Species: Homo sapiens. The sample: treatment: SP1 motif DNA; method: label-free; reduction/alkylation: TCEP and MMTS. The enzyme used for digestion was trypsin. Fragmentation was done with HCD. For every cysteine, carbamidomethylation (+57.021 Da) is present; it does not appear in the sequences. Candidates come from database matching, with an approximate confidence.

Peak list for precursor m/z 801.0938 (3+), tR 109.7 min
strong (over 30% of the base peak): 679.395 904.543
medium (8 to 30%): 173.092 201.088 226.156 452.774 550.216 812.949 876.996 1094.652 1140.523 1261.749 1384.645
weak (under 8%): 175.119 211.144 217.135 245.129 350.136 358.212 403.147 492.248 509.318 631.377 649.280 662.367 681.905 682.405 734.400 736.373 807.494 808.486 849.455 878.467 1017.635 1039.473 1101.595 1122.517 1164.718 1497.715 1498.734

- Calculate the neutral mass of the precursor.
  2400.260 Da, the result of (m/z minus 1.00728) times 3.

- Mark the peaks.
  175.119: y1 | 679.395: y5 | 807.494: y6 | 904.543: y7 | 452.774: y7^2 | 1017.635: y8 | 509.318: y8^2 | 1261.749: y10 | 631.377: y10^2 | 681.905: y11^2 | 812.949: y13^2 | 876.996: y14^2 | 734.400: y18^3 | 201.088: b2 | 403.147: b4 | 550.216: b5 | 649.280: b6 | 1039.473: b9 | 1140.523: b10 | 1384.645: b12 | 662.367: y5-17 | 1122.517: b10-18 | 173.092: a2 | 211.144: LP internal | 217.135: PF-28 internal | 226.156: PK internal | 245.129: PF internal | 350.136: SDF internal | 358.212: PFL internal | 492.248: KFDT internal | 682.405: y11^2 isotope

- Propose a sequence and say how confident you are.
  AESDFVKFDTPFLPKPLFFR
P(correct): 99%
Other candidates: n/a